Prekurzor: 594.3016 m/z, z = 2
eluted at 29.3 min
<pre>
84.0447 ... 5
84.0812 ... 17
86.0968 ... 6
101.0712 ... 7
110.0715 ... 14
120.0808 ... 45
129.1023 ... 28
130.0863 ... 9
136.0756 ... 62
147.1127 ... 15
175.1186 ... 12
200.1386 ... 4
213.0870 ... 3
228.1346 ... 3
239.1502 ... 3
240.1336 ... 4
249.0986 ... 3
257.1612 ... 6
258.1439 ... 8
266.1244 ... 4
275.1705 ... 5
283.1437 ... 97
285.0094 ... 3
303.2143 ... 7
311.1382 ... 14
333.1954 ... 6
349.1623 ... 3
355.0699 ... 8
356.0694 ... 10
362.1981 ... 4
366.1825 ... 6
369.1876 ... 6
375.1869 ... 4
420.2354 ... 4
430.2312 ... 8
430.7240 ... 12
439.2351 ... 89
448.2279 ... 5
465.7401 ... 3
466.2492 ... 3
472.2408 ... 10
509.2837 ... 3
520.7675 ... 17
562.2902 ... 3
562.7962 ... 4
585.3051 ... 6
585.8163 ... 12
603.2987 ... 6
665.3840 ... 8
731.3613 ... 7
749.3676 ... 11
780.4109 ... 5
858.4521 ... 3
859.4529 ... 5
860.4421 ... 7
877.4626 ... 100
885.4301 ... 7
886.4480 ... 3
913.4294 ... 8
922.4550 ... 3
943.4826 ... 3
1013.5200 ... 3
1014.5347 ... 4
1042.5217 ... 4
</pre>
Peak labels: 84.0447 = immonium Q-NH3, 84.0812 = immonium K-NH3, 101.0712 = immonium Q, 110.0715 = immonium H, 120.0808 = immonium F, 129.1023 = y1-H2O, 130.0863 = y1-NH3, 136.0756 = immonium Y, 147.1127 = y1, 213.0870 = PD internal, 257.1612 = y2-H2O, 258.1439 = y2-NH3, 266.1244 = HQ internal, 275.1705 = y2, 283.1437 = a2, 311.1382 = b2, 333.1954 = y5++, 369.1876 = PDR internal, 430.2312 = y7-H2O++, 430.7240 = y7-NH3++, 439.2351 = y7++, 509.2837 = y4, 520.7675 = y8++, 603.2987 = PDRPH internal, 665.3840 = y5, 731.3613 = PDRPHQ internal, 780.4109 = y6, 859.4529 = y7-H2O, 860.4421 = y7-NH3, 877.4626 = y7, 885.4301 = a7, 913.4294 = b7
Rank 1: FYPDRPHQK (very high, 99%)
Modified residues: none | Elemental formula: C55H78N16O14 | Theoretical neutral mass: 1186.5883 Da | Matched intensity: 80% | Backbone bonds with an ion: 7 of 8 | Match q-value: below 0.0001 | Observed mass: 1186.589 Da | Residues the ladder does not order: P6-H7

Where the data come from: The study covers Homo sapiens and Mus musculus. Digestion of the proteins employed trypsin. The instrument was Q Exactive.